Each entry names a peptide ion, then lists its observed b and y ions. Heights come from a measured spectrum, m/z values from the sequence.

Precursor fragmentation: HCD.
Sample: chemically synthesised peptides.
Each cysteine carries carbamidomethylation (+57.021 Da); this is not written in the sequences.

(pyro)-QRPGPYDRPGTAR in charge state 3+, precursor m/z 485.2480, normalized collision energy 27
m/z=175.119; ab=14; ion=y1
m/z=251.143; ab=12; ion=y5 2+
m/z=268.140; ab=64; ion=b2
m/z=329.193; ab=64; ion=y6 2+
m/z=386.707; ab=2; ion=y7 2+
m/z=404.225; ab=3; ion=y4
m/z=422.215; ab=6; ion=b4
m/z=468.238; ab=2; ion=y8 2+
m/z=477.233; ab=43; ion=b8 2+
m/z=501.278; ab=44; ion=y5
m/z=516.765; ab=11; ion=y9 2+
m/z=545.275; ab=8; ion=y10 2+
m/z=593.802; ab=100; ion=y11 2+
m/z=640.313; ab=14; ion=b12 2+
m/z=797.358; ab=16; ion=b7

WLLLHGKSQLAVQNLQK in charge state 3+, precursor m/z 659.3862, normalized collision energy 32
m/z=147.113; ab=100; ion=y1
m/z=275.171; ab=15; ion=y2
m/z=300.171; ab=74; ion=b2
m/z=388.255; ab=11; ion=y3
m/z=413.255; ab=26; ion=b3
m/z=457.277; ab=8; ion=y8 2+
m/z=502.298; ab=15; ion=y4
m/z=532.306; ab=13; ion=b9 2+
m/z=624.367; ab=9; ion=b11 2+
m/z=630.357; ab=40; ion=y5
m/z=657.380; ab=19; ion=y12 2+
m/z=663.398; ab=9; ion=b5
m/z=673.901; ab=9; ion=b12 2+
m/z=725.910; ab=70; ion=y13 2+
m/z=729.425; ab=55; ion=y6
m/z=782.452; ab=34; ion=y14 2+
m/z=800.462; ab=55; ion=y7
m/z=838.994; ab=55; ion=y15 2+
m/z=895.536; ab=21; ion=y16 2+
m/z=913.547; ab=21; ion=y8
m/z=1128.637; ab=19; ion=y10
m/z=1313.754; ab=11; ion=y12

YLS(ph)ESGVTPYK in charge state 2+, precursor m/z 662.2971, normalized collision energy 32
m/z=147.113; ab=21; ion=y1
m/z=277.155; ab=24; ion=b2
m/z=310.176; ab=19; ion=y2
m/z=407.229; ab=100; ion=y3
m/z=444.153; ab=6; ion=b3
m/z=508.277; ab=37; ion=y4
m/z=664.366; ab=27; ion=y6
m/z=751.398; ab=49; ion=y7
m/z=880.441; ab=17; ion=y8
m/z=1047.439; ab=31; ion=y9

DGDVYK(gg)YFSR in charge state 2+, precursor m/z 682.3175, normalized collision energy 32
m/z=173.056; ab=9; ion=b2
m/z=175.119; ab=10; ion=y1
m/z=262.151; ab=16; ion=y2
m/z=288.083; ab=79; ion=b3
m/z=387.151; ab=11; ion=b4
m/z=407.714; ab=4; ion=y5 2+
m/z=409.219; ab=20; ion=y3
m/z=489.246; ab=18; ion=y6 2+
m/z=538.780; ab=5; ion=y7 2+
m/z=550.214; ab=4; ion=b5
m/z=572.283; ab=61; ion=y4
m/z=596.293; ab=2; ion=y8 2+
m/z=792.352; ab=4; ion=b6
m/z=814.421; ab=59; ion=y5
m/z=955.416; ab=3; ion=b7
m/z=977.484; ab=100; ion=y6
m/z=1076.552; ab=14; ion=y7
m/z=1191.579; ab=4; ion=y8

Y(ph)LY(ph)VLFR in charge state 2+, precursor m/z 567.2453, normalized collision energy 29
m/z=175.119; ab=23; ion=y1
m/z=322.187; ab=10; ion=y2
m/z=357.121; ab=11; ion=b2
m/z=435.271; ab=27; ion=y3
m/z=445.730; ab=23; ion=y6 2+
m/z=534.340; ab=36; ion=y4
m/z=600.151; ab=37; ion=b3
m/z=699.219; ab=10; ion=b4
m/z=777.370; ab=100; ion=y5

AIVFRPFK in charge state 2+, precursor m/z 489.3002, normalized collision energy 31
m/z=147.113; ab=5; ion=y1
m/z=185.128; ab=32; ion=b2
m/z=284.197; ab=3; ion=b3
m/z=294.181; ab=1; ion=y2
m/z=347.705; ab=1; ion=y5 2+
m/z=391.234; ab=6; ion=y3
m/z=397.240; ab=23; ion=y6 2+
m/z=453.782; ab=8; ion=y7 2+
m/z=547.335; ab=7; ion=y4
m/z=587.366; ab=2; ion=b5
m/z=694.404; ab=49; ion=y5
m/z=793.472; ab=100; ion=y6
m/z=831.488; ab=3; ion=b7
m/z=906.556; ab=3; ion=y7

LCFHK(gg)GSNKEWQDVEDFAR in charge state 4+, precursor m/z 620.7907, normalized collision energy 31
m/z=175.119; ab=10; ion=y1
m/z=197.116; ab=1; ion=y3 2+
m/z=246.156; ab=9; ion=y2
m/z=274.122; ab=15; ion=b2
m/z=368.685; ab=2; ion=y6 2+
m/z=393.224; ab=32; ion=y3
m/z=400.697; ab=3; ion=b5 2+
m/z=421.190; ab=2; ion=b3
m/z=429.208; ab=2; ion=b6 2+
m/z=501.238; ab=4; ion=b11 3+
m/z=508.251; ab=42; ion=y4
m/z=529.745; ab=2; ion=b8 2+
m/z=543.925; ab=2; ion=b12 3+
m/z=558.249; ab=6; ion=b4
m/z=582.267; ab=25; ion=b13 3+
m/z=583.267; ab=4; ion=y9 2+
m/z=593.793; ab=3; ion=b9 2+
m/z=615.290; ab=4; ion=b14 3+
m/z=637.294; ab=100; ion=y5
m/z=658.314; ab=10; ion=b10 2+
m/z=687.324; ab=14; ion=y16 3+
m/z=736.362; ab=52; ion=y6
m/z=751.354; ab=10; ion=b11 2+
m/z=789.691; ab=48; ion=y18 3+
m/z=800.387; ab=4; ion=b5
m/z=812.374; ab=2; ion=y13 2+
m/z=815.383; ab=9; ion=b12 2+
m/z=840.884; ab=9; ion=y14 2+
m/z=851.389; ab=33; ion=y7
m/z=857.409; ab=2; ion=b6
m/z=872.897; ab=42; ion=b13 2+
m/z=922.431; ab=4; ion=b14 2+
m/z=961.953; ab=11; ion=y15 2+
m/z=979.448; ab=8; ion=y8
m/z=1030.483; ab=2; ion=y16 2+
m/z=1165.527; ab=5; ion=y9
m/z=1294.570; ab=2; ion=y10

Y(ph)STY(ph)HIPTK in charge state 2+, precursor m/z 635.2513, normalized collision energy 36
m/z=147.113; ab=59; ion=y1
m/z=248.160; ab=37; ion=y2
m/z=331.069; ab=5; ion=b2
m/z=345.213; ab=100; ion=y3
m/z=432.117; ab=7; ion=b3
m/z=458.297; ab=15; ion=y4
m/z=470.220; ab=9; ion=y7 2+
m/z=513.736; ab=15; ion=y8 2+
m/z=812.205; ab=47; ion=b5
m/z=838.386; ab=7; ion=y6
m/z=925.289; ab=26; ion=b6

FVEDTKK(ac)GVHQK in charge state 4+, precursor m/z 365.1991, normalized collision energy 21
m/z=147.113; ab=1; ion=y1
m/z=206.619; ab=3; ion=y3 2+
m/z=247.144; ab=19; ion=b2
m/z=275.171; ab=1; ion=y2
m/z=323.194; ab=100; ion=y8 3+
m/z=361.537; ab=3; ion=y9 3+
m/z=369.716; ab=13; ion=y6 2+
m/z=376.187; ab=2; ion=b3
m/z=404.551; ab=22; ion=y10 3+
m/z=412.230; ab=6; ion=y3
m/z=433.764; ab=5; ion=y7 2+
m/z=437.574; ab=44; ion=y11 3+
m/z=484.288; ab=14; ion=y8 2+
m/z=491.214; ab=8; ion=b4
m/z=541.801; ab=34; ion=y9 2+
m/z=568.320; ab=3; ion=y5
m/z=606.323; ab=32; ion=y10 2+
m/z=738.426; ab=1; ion=y6

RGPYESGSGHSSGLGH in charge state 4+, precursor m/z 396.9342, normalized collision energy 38
m/z=156.077; ab=100; ion=y1
m/z=213.098; ab=38; ion=y2
m/z=214.130; ab=93; ion=b2
m/z=311.183; ab=14; ion=b3
m/z=326.182; ab=4; ion=y3
m/z=347.667; ab=6; ion=y7 2+
m/z=376.178; ab=3; ion=y8 2+
m/z=383.204; ab=6; ion=y4
m/z=419.694; ab=4; ion=y9 2+
m/z=448.204; ab=4; ion=y10 2+
m/z=470.236; ab=7; ion=y5
m/z=474.246; ab=46; ion=b4
m/z=491.720; ab=3; ion=y11 2+
m/z=557.268; ab=15; ion=y6
m/z=603.289; ab=9; ion=b5
m/z=694.327; ab=2; ion=y7

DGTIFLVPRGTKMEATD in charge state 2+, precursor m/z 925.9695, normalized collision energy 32
m/z=134.045; ab=1; ion=y1
m/z=173.056; ab=4; ion=b2
m/z=235.092; ab=16; ion=y2
m/z=274.103; ab=100; ion=b3
m/z=306.130; ab=3; ion=y3
m/z=387.187; ab=28; ion=b4
m/z=435.172; ab=1; ion=y4
m/z=534.256; ab=31; ion=b5
m/z=553.269; ab=3; ion=y10 2+
m/z=566.213; ab=2; ion=y5
m/z=602.803; ab=4; ion=y11 2+
m/z=647.340; ab=18; ion=b6
m/z=659.345; ab=5; ion=y12 2+
m/z=694.308; ab=3; ion=y6
m/z=708.887; ab=5; ion=b13 2+
m/z=732.879; ab=20; ion=y13 2+
m/z=746.408; ab=4; ion=b7
m/z=773.408; ab=12; ion=b14 2+
m/z=789.421; ab=8; ion=y14 2+
m/z=808.927; ab=6; ion=b15 2+
m/z=839.945; ab=2; ion=y15 2+
m/z=843.461; ab=2; ion=b8
m/z=852.377; ab=2; ion=y8
m/z=859.451; ab=4; ion=b16 2+
m/z=868.456; ab=8; ion=y16 2+
m/z=999.562; ab=2; ion=b9
m/z=1008.478; ab=4; ion=y9
m/z=1056.584; ab=2; ion=b10
m/z=1105.531; ab=77; ion=y10
m/z=1157.631; ab=3; ion=b11
m/z=1204.599; ab=33; ion=y11
m/z=1285.726; ab=8; ion=b12
m/z=1317.683; ab=23; ion=y12
m/z=1416.767; ab=2; ion=b13
m/z=1464.752; ab=20; ion=y13

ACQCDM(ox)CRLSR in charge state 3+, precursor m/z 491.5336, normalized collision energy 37
m/z=175.119; ab=62; ion=y1
m/z=232.075; ab=73; ion=b2
m/z=262.151; ab=35; ion=y2
m/z=266.172; ab=8; ion=y4 2+
m/z=346.187; ab=38; ion=y5 2+
m/z=375.235; ab=42; ion=y3
m/z=419.705; ab=92; ion=y6 2+
m/z=477.218; ab=58; ion=y7 2+
m/z=557.234; ab=100; ion=y8 2+
m/z=621.263; ab=69; ion=y9 2+
m/z=701.278; ab=12; ion=y10 2+

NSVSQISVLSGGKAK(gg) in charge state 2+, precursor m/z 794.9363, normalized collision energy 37
m/z=202.082; ab=66; ion=b2
m/z=261.156; ab=39; ion=y1
m/z=301.151; ab=80; ion=b3
m/z=332.193; ab=46; ion=y2
m/z=388.183; ab=15; ion=b4
m/z=460.288; ab=46; ion=y3
m/z=516.241; ab=11; ion=b5
m/z=517.309; ab=40; ion=y4
m/z=574.331; ab=65; ion=y5
m/z=629.344; ab=10; ion=b13 2+
m/z=661.363; ab=100; ion=y6
m/z=774.447; ab=79; ion=y7
m/z=873.515; ab=30; ion=y8
m/z=960.547; ab=85; ion=y9
m/z=1073.631; ab=30; ion=y10
m/z=1288.722; ab=22; ion=y12